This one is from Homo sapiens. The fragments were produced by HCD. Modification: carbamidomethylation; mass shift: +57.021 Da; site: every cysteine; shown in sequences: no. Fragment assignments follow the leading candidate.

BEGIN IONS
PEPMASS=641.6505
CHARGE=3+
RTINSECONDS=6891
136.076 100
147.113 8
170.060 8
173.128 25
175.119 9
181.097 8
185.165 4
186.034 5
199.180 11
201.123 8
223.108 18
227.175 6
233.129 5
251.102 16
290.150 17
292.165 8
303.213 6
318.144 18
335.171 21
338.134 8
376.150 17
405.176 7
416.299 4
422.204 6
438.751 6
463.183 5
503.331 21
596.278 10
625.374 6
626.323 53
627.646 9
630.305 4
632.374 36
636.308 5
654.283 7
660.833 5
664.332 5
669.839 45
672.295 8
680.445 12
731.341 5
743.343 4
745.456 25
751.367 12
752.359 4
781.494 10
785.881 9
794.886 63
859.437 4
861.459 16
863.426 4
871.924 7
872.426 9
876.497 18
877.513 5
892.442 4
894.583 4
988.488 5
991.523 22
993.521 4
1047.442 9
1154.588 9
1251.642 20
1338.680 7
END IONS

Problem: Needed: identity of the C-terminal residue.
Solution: It is lysine (K).

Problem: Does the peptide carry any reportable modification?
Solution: Yes; carbamylation on the N-terminus.

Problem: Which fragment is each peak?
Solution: imm Y (136.076); y1 (147.113); int(SI-CO) (173.128); int(SI) (201.123); int(SY-CO) (223.108); int(SY) (251.102); y2 (303.213); b2-NH3 (318.144); b2 (335.171); int(SYS) (338.134); int(PYD) (376.150); b3-NH3 (405.176); y3 (416.299); b3 (422.204); y7(2+) (438.751); int(SPYD) (463.183); y4 (503.331); y10(2+) (626.323); y5 (632.374); b5-H2O (654.283); y11-H2O(2+) (660.833); y11(2+) (669.839); b5 (672.295); y6 (745.456); y12(2+) (751.367); y13-H2O(2+) (785.881); y13(2+) (794.886); y7 (876.497); y8 (991.523); b8 (1047.442); y9 (1154.588); y10 (1251.642); y11 (1338.680)

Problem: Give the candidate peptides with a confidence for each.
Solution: (+43.01)-YKSYSPYDMLESIRK (99%)

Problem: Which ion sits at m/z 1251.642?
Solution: You are looking at y10 at m/z 1251.642, which corresponds to the last 10 residues (PYDMLESIRK), charge 1+.

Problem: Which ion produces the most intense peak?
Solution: The ion at m/z 136.076 is imm Y, corresponding to the immonium ion of tyrosine.